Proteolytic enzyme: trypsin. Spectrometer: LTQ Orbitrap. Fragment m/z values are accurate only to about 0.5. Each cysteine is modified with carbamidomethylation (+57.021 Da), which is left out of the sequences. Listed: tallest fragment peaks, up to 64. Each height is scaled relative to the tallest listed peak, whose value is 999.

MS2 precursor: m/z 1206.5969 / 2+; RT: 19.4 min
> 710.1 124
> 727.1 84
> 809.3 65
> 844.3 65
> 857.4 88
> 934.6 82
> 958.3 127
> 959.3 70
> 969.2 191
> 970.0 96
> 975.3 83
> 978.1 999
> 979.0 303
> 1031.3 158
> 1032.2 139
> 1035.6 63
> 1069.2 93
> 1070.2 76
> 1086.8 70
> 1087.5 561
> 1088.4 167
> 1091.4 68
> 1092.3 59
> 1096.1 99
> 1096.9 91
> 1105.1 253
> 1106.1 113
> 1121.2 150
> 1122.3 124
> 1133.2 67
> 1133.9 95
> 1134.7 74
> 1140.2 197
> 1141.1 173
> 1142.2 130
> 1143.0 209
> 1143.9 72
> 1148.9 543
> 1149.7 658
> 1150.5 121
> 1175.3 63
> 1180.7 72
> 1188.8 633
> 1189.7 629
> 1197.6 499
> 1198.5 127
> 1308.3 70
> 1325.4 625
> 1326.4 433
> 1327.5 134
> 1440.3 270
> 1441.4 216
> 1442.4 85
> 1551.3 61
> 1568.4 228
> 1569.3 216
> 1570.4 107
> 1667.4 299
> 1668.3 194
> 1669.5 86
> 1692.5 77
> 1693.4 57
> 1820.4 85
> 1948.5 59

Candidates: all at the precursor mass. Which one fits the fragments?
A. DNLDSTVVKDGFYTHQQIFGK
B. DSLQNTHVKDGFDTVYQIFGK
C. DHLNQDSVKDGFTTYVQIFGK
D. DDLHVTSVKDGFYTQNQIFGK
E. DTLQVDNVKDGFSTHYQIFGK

Select A (DNLDSTVVKDGFYTHQQIFGK). The b and y ions that match come to 21 for A, 9 for B, 7 for C, 8 for D and 9 for E.

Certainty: 0.99
Matched peaks: 978.1 (y_17 2+), 1325.4 (y_11), 1087.5 (b_10), 1148.9 (y_20 2+), 1197.6 (prec-H2O 2+), 1326.4 (y_11 isotope), 1667.4 (y_14), 1440.3 (y_12), 1568.4 (y_13), 1441.4 (y_12 isotope), 1569.3 (y_13 isotope), 1668.3 (y_14 isotope), 1088.4 (b_10 isotope), 1031.3 (b_18 2+), 1121.2 (y_9), 958.3 (y_8), 1122.3 (y_9 isotope), 1069.2 (b_10-H2O), 857.4 (y_7), 1820.4 (b_16), 727.1 (b_7-H2O), 1692.5 (b_15), 959.3 (y_8 isotope), 1308.3 (y_11-NH3), 1133.2 (b_20 2+), 844.3 (b_8), 1035.6 (y_18 2+), 1551.3 (y_13-NH3), 1948.5 (b_17), 1693.4 (b_15 isotope)